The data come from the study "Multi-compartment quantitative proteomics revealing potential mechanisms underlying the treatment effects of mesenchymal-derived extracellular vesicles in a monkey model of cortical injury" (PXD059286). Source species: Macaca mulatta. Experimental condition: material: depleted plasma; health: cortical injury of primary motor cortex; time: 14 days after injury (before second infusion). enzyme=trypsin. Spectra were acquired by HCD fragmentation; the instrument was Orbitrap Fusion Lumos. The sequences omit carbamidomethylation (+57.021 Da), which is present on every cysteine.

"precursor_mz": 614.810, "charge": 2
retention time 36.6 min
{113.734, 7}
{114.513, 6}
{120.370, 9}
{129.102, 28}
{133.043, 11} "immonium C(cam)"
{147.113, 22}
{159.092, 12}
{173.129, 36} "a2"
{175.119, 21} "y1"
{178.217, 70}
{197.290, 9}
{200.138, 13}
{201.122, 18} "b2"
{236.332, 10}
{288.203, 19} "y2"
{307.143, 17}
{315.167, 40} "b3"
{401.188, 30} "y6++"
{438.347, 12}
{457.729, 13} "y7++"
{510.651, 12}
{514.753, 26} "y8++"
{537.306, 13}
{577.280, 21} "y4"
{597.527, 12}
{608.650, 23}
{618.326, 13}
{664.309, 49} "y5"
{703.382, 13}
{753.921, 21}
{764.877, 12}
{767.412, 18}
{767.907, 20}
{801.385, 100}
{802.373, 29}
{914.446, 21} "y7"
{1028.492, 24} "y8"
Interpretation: SLNIHSCELR
Match confidence: 99%
PTMs: only the fixed ones; Formula: C50H85N17O17S; Calculated mass: 1227.6030 Da; Explained intensity: 40%; Backbone bonds with an ion: 7 of 9; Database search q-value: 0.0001; Observed mass: 1227.605 Da